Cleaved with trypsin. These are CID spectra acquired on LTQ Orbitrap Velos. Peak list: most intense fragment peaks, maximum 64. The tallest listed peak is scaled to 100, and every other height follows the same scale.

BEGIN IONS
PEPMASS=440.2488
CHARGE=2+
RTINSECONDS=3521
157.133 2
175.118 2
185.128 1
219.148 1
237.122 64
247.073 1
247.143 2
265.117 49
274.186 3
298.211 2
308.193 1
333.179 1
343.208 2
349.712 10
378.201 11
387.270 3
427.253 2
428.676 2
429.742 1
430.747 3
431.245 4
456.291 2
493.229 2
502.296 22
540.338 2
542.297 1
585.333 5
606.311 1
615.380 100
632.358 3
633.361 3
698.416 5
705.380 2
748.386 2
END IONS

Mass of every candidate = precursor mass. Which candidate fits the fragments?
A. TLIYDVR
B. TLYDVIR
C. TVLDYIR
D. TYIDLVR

Choose D, TYIDLVR. Match counts for b and y ions: 5 for A, 7 for B, 2 for C and 11 for D.

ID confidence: very high
Peak assignments: 175.118 y1, 274.186 y2, 387.270 y3, 502.296 y4, 615.380 y5, 308.193 y5++, 265.117 b2, 378.201 b3, 493.229 b4, 606.311 b5, 705.380 b6, 237.122 a2, 431.245 precursor-H2O++